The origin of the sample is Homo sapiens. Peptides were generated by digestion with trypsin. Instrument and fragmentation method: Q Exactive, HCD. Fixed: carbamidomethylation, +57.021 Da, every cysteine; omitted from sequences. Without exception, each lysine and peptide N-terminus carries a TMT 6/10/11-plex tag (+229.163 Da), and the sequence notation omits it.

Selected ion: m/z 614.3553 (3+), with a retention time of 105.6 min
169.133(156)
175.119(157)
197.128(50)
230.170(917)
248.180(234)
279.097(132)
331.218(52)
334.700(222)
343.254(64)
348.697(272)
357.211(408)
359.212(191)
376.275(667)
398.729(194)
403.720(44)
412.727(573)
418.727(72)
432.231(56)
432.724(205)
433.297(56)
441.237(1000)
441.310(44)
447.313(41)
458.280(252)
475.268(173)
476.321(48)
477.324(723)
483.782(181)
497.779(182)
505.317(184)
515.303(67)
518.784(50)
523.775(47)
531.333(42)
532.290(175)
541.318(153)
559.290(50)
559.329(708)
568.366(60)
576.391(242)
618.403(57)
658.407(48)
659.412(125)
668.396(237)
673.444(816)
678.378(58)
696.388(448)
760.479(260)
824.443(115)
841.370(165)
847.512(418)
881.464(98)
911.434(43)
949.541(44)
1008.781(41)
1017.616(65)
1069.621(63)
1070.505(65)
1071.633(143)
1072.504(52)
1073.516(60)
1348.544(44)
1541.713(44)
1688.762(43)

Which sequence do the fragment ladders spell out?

The precursor's neutral mass is 1840.044 Da, given m/z 614.3553 and charge 3+.

The y ions, taken from the C-terminus, build up from water plus a proton (19.018):
y1 376.275: +357.257 = K(+229.16)
y2 477.324: +101.049 = T
y3 576.391: +99.067 = V
y4 673.444: +97.053 = P
y5 760.479: +87.035 = S
y6 847.512: +87.033 = S
y8 1017.616: +170.104 = a gap that could be A + V, or G + L/I
Going from the last y ion to the whole peptide (MH+): 823.44 = an open gap

The b series goes from the N-terminus, and its starting value is a proton (1.007):
b1 359.212: +358.205 = E with the terminal +229.16
b2 458.280: +99.068 = V
b3 559.329: +101.049 = T
b4 696.388: +137.059 = H
b5 824.443: +128.055 = Q
b6 881.464: +57.021 = G

Given the precursor mass, the b ion at 881.464 and the y ion at 847.512 break bonds that are 113.08 apart: L/I

EVTHQGLSSPVTK is the matched peptide, and its calculated mass is 1840.046 Da. The ladders do not distinguish L from I.

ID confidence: 99%
Labelled peaks:
ion	m/z
y1	376.275
y2	477.324
y3	576.391
y4	673.444
y5	760.479
y6	847.512
y8	1017.616
b1	359.212
b2	458.280
b3	559.329
b4	696.388
b4^2	348.697
b5	824.443
b5^2	412.727
b6	881.464
b6^2	441.237
b7^2	497.779
b3-H2O	541.318
b4-H2O	678.378
b5-H2O^2	403.720
b6-H2O^2	432.231
b6-NH3^2	432.724
b8-H2O^2	532.290
a1	331.218
a3	531.333
a4	668.396
internal PV-CO	169.133
internal PV	197.128
cleaved tag	230.170